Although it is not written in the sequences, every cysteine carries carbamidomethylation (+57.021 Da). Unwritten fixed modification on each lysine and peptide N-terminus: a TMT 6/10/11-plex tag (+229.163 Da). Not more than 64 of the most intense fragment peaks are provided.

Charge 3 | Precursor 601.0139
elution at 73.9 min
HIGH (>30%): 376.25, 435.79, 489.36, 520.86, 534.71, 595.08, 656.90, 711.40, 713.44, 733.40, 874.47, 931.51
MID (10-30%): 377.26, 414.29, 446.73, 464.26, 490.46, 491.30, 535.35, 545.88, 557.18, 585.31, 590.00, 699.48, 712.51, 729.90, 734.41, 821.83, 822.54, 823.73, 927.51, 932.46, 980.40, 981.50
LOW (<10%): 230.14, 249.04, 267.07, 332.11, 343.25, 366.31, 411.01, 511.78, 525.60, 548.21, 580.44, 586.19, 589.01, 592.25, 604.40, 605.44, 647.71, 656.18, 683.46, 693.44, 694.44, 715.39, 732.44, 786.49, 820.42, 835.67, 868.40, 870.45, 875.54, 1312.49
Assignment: IAPSIYGHEDIK
P(correct): 99%
Alternatives: none
Modified residues: only the fixed ones
Monoisotopic mass: 1800.0187 Da
Mass error: +0.6 ppm
Backbone bonds with an ion: 9 of 11
Protein's organism: Homo sapiens
Observed mass: 1800.020 Da
Order not fixed by the main ion series: P3-I5
Matched peaks:
y1	376.25
b10++	656.90
y2	489.36
y4	733.40
b7	931.51
b11++	713.44
b8++	534.71
prec-H2O+++	595.08
y5++	435.79
b5	711.40
b6	874.47
y6++	464.26
y7++	545.88
y1 isotope	377.26
y2 isotope	490.46
b2	414.29
b5 isotope	712.51
b7 isotope	932.46
y6	927.51
y11++	729.90
y4 isotope	734.41
y4-H2O	715.39
y10++	694.44
y5	870.45
b4-H2O	580.44
b6 isotope	875.54
y3	604.40
b1	343.25
a5	683.46
b5-H2O	693.44
b10-H2O++	647.71

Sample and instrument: The analysed material came from Homo sapiens. The sample: run type: fraction series; strain: Jurkat; material: cells; health: T-cell acute lymphoblastic leukemia cell line; time: 4 hours; tmt channels: vehicle (DMSO) x3, ALV1 1 µM, ALV2 1 µM; fraction: 1. The peptides result from digestion with trypsin. Precursors were fragmented using CID; instrument: Orbitrap Fusion Lumos. The fragment scans are low resolution (about ±0.5 m/z).